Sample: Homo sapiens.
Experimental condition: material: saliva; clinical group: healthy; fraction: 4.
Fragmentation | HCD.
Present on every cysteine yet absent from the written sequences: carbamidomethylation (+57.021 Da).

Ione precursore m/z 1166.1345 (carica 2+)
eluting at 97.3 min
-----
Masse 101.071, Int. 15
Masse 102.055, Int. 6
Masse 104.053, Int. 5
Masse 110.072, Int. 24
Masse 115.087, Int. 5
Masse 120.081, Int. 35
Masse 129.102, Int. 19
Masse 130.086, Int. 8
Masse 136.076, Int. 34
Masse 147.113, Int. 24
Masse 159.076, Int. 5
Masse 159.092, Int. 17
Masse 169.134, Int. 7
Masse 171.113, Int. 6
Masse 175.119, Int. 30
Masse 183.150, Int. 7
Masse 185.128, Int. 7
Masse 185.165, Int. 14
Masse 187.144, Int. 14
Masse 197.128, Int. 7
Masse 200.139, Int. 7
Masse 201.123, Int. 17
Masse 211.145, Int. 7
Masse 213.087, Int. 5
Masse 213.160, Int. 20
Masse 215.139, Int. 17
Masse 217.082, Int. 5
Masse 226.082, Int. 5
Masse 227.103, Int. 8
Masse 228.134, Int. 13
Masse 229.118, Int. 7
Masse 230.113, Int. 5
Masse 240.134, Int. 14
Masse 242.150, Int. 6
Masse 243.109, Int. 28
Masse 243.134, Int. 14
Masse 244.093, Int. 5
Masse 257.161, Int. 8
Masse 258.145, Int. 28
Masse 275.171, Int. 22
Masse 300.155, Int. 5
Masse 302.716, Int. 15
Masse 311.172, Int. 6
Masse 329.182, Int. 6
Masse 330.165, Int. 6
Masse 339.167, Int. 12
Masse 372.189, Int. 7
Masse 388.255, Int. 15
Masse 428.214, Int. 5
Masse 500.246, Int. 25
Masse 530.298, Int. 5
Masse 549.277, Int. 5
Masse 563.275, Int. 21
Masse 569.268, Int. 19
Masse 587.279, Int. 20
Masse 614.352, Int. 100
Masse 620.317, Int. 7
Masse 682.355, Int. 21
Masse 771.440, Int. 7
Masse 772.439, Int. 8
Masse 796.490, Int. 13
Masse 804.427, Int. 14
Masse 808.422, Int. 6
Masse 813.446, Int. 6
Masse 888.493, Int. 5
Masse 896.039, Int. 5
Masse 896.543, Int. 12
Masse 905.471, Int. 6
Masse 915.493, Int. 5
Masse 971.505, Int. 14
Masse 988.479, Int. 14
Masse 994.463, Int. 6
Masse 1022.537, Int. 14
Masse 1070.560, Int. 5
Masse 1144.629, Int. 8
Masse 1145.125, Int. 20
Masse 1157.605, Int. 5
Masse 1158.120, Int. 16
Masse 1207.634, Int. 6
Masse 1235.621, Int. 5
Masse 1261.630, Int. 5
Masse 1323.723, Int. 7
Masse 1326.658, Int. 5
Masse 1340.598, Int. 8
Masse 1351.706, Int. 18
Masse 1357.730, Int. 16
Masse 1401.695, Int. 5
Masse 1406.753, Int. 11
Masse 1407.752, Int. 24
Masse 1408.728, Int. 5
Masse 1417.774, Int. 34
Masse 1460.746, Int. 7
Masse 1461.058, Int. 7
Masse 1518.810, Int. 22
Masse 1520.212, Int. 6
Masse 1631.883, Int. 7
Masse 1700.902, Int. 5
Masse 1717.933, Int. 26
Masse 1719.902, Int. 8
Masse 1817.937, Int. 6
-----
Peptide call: [Carbamyl]-TINQSLLTPLHVEIDPEIQK (very strong, 99%)
Modifications: carbamylation on the N-terminus; Formula: C103H171N27O34; Calculated monoisotopic mass: 2330.2482 Da; Precursor mass error: +2.7 ppm; Share of listed intensity explained: 38%; Backbone bonds with an ion: 12 of 19; Protein match: Keratin, type II cytoskeletal 4 (KRT4, P19013); Residues: 113-132; Taxon: Homo sapiens; Measured neutral mass: 2330.254 Da; Residues whose order the peaks leave open: T1-I2, P9-L10, H11-V12, E13-D15, P16-E17
Fragment annotation: 101.07 [immonium Q], 102.06 [immonium E], 110.07 [immonium H], 129.10 [y1-18], 130.09 [y1-17], 147.11 [y1], 240.13 [b2-18], 257.16 [y2-18], 258.15 [b2], 275.17 [y2], 311.17 [int QSL-18], 329.18 [int QSL], 372.19 [b3], 388.26 [y3], 500.25 [b4], 569.27 [b5-18], 587.28 [b5], 614.35 [y5], 682.36 [b6-18], 813.45 [b7], 971.51 [y8], 1207.63 [y10], 1417.77 [y12], 1518.81 [y13], 1700.90 [b15-17]